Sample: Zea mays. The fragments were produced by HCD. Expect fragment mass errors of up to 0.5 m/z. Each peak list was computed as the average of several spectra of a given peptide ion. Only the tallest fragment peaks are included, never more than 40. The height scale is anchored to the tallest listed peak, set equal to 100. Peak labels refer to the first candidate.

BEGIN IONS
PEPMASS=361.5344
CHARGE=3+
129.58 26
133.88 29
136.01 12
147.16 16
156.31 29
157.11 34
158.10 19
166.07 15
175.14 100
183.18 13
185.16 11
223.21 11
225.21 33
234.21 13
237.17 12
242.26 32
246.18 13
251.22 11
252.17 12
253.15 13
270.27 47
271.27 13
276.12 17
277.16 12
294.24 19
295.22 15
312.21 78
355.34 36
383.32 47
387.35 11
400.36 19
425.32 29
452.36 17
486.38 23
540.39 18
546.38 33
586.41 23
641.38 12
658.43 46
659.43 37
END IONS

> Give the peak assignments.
{"157.11": "y(1)-H2O", "175.14": "y(1)", "242.26": "a(2)", "270.27": "b(2)", "294.24": "y(2)-H2O", "312.21": "y(2)", "355.34": "a(3)", "383.32": "b(3)", "425.32": "y(3)", "540.39": "y(4)", "658.43": "b(5)"}

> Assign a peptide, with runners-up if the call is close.
* RLLC(+57.02)DIHR, 0.99